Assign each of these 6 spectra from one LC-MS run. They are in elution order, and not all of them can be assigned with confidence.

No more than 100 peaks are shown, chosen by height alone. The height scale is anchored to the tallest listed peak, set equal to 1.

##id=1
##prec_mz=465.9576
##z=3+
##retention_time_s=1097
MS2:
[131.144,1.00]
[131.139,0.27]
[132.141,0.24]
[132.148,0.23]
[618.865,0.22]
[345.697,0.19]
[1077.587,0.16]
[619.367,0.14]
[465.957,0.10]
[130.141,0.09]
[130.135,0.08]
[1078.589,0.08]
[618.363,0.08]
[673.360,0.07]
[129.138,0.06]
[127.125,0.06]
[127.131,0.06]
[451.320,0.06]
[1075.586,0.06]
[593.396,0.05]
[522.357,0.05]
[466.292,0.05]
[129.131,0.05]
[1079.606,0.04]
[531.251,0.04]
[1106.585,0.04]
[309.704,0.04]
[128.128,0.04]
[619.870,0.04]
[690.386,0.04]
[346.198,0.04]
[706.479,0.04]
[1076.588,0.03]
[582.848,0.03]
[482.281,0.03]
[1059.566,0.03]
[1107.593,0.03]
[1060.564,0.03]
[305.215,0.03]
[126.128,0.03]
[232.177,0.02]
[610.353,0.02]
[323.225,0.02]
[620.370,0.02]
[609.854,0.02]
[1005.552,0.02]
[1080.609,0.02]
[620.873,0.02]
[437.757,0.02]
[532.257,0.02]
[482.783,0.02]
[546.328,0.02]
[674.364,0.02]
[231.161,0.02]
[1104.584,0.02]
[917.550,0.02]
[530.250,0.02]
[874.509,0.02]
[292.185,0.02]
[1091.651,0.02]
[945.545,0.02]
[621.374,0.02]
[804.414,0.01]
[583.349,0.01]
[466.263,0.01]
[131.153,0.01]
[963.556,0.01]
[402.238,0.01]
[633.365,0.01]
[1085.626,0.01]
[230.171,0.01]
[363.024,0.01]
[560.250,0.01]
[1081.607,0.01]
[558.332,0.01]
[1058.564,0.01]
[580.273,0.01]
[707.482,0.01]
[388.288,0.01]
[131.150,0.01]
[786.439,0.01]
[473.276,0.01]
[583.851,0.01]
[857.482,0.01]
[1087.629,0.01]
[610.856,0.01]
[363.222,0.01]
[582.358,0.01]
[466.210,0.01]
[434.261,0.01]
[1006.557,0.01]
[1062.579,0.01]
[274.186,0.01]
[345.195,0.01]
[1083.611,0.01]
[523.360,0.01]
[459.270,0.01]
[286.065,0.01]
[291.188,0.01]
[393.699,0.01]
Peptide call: unidentified
Neutral mass: 1394.851 Da

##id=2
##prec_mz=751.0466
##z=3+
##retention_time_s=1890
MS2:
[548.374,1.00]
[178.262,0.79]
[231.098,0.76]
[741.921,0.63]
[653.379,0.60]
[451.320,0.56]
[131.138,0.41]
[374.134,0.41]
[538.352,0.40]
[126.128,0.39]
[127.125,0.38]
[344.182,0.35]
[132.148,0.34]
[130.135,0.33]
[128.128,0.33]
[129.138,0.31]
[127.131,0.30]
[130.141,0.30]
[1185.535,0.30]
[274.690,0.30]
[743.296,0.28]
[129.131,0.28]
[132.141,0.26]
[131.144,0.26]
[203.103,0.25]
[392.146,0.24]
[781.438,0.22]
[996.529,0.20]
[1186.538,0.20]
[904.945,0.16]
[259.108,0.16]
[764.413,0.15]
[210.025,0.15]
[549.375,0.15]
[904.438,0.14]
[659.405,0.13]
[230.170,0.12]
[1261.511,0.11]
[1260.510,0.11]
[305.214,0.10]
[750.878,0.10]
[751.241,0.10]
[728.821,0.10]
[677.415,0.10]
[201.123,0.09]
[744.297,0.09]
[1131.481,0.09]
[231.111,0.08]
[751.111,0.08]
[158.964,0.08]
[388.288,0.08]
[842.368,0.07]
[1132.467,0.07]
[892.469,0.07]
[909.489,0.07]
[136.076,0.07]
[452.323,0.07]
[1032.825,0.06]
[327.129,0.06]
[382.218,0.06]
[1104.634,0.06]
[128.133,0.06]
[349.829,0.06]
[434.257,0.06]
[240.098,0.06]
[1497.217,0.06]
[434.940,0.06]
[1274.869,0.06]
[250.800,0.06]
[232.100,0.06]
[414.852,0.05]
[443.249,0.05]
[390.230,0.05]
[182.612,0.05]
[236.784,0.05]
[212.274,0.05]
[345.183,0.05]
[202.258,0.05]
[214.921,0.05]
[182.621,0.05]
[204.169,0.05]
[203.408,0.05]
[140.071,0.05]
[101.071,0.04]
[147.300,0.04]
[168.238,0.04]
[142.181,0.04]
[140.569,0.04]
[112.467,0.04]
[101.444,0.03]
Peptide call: no peptide assigned
Neutral mass: 2250.118 Da

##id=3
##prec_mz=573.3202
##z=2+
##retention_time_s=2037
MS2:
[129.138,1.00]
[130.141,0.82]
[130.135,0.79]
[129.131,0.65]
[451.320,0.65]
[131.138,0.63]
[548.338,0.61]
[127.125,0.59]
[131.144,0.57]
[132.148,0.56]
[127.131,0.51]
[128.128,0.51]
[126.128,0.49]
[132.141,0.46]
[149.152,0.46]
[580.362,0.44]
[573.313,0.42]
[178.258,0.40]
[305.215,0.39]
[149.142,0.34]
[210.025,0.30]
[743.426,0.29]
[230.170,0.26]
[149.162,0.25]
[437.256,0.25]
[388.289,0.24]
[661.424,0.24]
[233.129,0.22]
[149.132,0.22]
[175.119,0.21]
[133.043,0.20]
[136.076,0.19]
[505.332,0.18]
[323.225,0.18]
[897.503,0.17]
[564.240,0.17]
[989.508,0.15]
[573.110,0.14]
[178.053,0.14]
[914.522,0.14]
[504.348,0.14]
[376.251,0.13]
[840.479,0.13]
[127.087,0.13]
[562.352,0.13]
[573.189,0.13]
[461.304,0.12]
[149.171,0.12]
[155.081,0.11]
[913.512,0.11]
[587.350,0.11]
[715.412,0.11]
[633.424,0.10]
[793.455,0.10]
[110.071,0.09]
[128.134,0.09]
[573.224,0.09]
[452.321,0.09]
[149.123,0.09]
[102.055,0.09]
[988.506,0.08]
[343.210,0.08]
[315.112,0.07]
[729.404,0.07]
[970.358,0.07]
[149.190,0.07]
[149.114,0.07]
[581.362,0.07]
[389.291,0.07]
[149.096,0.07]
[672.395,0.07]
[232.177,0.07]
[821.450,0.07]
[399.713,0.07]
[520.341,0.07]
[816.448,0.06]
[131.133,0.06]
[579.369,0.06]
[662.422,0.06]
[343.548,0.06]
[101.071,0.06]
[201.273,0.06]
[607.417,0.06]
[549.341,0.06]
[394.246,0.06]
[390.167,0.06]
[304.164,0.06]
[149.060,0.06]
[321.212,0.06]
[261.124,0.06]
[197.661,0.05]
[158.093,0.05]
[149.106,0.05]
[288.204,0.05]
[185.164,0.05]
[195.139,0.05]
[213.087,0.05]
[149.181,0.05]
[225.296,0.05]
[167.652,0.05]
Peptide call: no peptide assigned
Neutral mass: 1144.626 Da

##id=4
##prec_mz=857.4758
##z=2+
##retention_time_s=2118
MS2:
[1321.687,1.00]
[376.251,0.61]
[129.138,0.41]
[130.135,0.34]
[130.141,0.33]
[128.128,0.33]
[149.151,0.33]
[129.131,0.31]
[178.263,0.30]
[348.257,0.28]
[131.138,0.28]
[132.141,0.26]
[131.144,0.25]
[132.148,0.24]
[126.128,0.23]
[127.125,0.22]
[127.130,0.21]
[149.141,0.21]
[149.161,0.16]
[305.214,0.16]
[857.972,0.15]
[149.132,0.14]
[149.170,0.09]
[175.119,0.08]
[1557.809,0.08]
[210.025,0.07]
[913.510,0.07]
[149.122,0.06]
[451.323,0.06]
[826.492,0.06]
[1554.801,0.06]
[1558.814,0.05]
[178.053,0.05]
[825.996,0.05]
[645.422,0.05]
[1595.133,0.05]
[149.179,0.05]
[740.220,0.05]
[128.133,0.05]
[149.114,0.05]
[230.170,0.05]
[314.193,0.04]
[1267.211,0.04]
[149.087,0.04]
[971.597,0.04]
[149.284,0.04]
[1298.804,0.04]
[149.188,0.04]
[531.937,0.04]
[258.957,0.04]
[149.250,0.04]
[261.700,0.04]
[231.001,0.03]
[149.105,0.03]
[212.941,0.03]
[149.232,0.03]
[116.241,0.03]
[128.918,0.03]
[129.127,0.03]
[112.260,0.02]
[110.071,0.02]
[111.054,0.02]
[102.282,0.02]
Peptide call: no confident match
Neutral mass: 1712.937 Da

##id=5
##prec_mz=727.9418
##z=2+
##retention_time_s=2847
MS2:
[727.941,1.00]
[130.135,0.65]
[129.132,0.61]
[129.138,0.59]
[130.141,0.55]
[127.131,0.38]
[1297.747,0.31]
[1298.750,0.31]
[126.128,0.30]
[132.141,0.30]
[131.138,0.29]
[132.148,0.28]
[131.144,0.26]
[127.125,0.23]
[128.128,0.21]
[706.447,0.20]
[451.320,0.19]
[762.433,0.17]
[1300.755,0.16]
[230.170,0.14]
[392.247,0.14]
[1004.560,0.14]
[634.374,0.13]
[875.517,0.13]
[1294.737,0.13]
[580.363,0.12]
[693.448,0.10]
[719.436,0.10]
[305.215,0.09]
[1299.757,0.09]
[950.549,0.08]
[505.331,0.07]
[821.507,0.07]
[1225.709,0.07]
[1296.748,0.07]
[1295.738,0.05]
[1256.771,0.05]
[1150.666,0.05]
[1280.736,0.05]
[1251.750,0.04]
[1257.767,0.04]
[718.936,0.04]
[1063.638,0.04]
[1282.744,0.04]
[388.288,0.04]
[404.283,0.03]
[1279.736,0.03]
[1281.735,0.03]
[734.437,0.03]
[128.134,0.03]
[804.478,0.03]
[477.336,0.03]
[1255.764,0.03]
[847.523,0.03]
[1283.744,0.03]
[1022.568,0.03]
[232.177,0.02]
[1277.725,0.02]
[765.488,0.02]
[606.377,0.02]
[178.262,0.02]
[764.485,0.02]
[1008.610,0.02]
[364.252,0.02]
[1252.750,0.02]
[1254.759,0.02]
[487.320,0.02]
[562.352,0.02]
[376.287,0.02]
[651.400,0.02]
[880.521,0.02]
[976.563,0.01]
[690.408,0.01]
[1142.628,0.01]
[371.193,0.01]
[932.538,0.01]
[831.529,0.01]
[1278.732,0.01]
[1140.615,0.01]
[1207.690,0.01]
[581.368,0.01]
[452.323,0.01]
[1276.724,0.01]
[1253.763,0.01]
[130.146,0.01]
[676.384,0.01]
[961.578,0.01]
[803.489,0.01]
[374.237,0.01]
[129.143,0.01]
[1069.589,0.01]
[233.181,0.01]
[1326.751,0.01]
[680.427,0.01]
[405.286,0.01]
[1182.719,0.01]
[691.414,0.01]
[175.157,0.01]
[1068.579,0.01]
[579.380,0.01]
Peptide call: [TMTpro]-SIEQLEK[TMTpro] (fairly confident)
Matched intensity: 74%
Neutral mass: 1453.869 Da
Ion assignments: y1 (451.320), y2 (580.363), y3 (693.448), y4 (821.507), y5 (950.549), y6 (1063.638), b1 (392.247), b2 (505.331), b3 (634.374), b4 (762.433), b5 (875.517), b6 (1004.560), y2-H2O (562.352), y4-H2O (803.489), y4-NH3 (804.478), y5-H2O (932.538), b2-H2O (487.320), a1 (364.252), a2 (477.336), a3 (606.377), a4 (734.437), a5 (847.523), a6 (976.563), precursor-H2O++ (718.936), precursor++ (727.941), internal-IEQ (371.193), cleaved tag (305.215), reporter (126.128), reporter (127.125), reporter (127.131), reporter (128.128), reporter (128.134), reporter (129.132), reporter (129.138), reporter (129.143), reporter (130.135), reporter (130.141), reporter (130.146), reporter (131.138), reporter (131.144), reporter (132.141), reporter (132.148), y1 isotope (452.323), y2 isotope (581.368)

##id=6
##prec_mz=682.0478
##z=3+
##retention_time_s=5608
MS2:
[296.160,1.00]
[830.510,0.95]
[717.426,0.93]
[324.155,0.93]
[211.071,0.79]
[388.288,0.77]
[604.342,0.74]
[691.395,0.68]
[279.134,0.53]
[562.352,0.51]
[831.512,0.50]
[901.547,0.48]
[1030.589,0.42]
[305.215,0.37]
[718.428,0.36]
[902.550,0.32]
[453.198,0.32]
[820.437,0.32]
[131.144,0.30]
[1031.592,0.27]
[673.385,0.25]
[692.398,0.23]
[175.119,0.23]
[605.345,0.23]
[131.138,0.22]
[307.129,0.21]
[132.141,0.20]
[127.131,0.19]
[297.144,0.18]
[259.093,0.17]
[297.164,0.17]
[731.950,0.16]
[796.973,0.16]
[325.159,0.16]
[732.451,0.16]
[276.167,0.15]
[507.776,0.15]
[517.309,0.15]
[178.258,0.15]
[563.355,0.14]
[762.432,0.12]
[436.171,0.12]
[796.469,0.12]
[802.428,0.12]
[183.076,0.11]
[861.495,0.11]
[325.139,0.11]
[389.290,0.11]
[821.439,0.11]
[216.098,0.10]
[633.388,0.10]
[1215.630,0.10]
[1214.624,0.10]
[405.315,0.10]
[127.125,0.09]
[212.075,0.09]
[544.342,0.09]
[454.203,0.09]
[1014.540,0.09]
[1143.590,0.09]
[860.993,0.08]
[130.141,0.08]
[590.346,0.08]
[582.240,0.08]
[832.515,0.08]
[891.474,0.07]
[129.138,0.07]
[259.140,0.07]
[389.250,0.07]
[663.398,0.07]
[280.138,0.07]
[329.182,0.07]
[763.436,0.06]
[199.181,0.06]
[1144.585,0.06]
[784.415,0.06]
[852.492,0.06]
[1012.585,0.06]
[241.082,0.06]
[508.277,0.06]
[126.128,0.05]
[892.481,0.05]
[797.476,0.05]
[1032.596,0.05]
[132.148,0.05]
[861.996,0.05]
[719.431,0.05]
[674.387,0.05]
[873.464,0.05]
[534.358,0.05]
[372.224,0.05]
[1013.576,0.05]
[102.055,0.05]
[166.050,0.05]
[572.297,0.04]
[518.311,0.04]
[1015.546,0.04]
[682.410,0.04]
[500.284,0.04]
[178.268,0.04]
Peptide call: unknown
Neutral mass: 2043.122 Da

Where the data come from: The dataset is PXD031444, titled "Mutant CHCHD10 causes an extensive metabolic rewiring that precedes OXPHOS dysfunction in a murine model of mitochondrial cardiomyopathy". Sample organism: Mus musculus. Protease for the digest: trypsin. Mass spectrometer Orbitrap Fusion Lumos, fragmentation HCD.